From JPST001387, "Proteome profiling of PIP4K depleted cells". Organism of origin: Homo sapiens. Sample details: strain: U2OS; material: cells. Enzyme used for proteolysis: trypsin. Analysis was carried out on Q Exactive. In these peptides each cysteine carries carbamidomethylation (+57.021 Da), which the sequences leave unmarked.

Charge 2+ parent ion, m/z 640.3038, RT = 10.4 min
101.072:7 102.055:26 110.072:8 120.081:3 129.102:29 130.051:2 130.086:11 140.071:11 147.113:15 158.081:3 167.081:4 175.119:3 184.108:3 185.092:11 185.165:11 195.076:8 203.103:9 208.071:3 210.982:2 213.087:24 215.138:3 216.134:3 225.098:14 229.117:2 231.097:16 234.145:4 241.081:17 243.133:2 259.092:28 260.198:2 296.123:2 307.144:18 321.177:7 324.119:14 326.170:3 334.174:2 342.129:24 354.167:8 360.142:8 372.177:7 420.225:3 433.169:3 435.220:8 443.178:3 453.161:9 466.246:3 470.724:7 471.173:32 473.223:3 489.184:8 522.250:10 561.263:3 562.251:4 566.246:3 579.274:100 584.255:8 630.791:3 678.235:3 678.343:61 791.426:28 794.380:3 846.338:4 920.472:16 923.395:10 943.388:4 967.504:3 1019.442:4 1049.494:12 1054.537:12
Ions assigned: [(102.055, "a(1)"), (129.102, "y(1)-H2O"), (130.086, "y(1)-NH3"), (147.113, "y(1)"), (203.103, "a(2)"), (213.087, "b(2)-H2O"), (215.138, "int. EL-CO"), (216.134, "y(2)-H2O"), (231.097, "b(2)"), (234.145, "y(2)"), (241.081, "int. EE-H2O"), (243.133, "int. EL"), (259.092, "int. EE"), (321.177, "y(3)"), (342.129, "b(3)-H2O"), (354.167, "int. EEL-H2O"), (360.142, "b(3)"), (372.177, "int. EEL"), (435.220, "y(4)"), (471.173, "b(4)-H2O"), (473.223, "int. TEEL"), (489.184, "b(4)"), (522.250, "y(5)"), (561.263, "y(6)-H2O"), (562.251, "y(6)-NH3"), (579.274, "y(6)"), (584.255, "b(5)-H2O"), (678.343, "y(7)"), (791.426, "y(8)"), (920.472, "y(9)")]
Plausible peptides:
#1 ETEELVGSNSSK [firm]
Modified residues: none
Elemental formula: C51H86N14O24
Mass error: -0.7 ppm
Share of listed intensity explained: 70%
Bonds covered: 10 of 11
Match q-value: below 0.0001
From protein: Serine/threonine-protein phosphatase 4 regulatory subunit 2 (PPP4R2, Q9NY27)
Location: 379-390
Species: Homo sapiens
Residues the ladder does not order: E1-T2